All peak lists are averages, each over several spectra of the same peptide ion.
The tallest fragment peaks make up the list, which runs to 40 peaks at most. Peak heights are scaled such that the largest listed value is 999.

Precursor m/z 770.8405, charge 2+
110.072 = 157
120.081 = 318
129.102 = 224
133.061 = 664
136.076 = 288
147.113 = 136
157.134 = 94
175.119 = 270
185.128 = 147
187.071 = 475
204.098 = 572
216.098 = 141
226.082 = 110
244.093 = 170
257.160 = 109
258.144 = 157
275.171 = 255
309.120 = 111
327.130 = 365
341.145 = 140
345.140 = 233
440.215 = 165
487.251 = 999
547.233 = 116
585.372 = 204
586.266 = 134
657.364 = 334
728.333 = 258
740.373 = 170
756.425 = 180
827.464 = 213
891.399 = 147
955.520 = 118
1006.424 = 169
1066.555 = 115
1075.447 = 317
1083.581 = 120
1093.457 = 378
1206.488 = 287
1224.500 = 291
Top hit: AFEHTAAYDSMIAN
ID confidence: firm
Modifications: none; Chemical formula: C67H97N17O23S; Theoretical neutral mass: 1539.6664 Da; Share of listed intensity explained: 49%; From protein: Bifunctional purine biosynthesis protein PurH (purH, P15639); Residues: 179-192; Organism: Escherichia coli; Order not fixed by the main ion series: A1-T5
Peak labels: 110.072 (immonium H), 120.081 (immonium F), 133.061 (y1), 136.076 (immonium Y), 157.134 (internal IA-CO), 185.128 (internal IA), 187.071 (y2-NH3), 204.098 (y2), 547.233 (b10^2), 586.266 (b5), 728.333 (b7), 891.399 (b8), 1006.424 (b9), 1075.447 (b10-H2O), 1093.457 (b10), 1206.488 (b11-H2O), 1224.500 (b11)

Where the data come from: The specimen is from Escherichia coli. How were the ions fragmented? By HCD.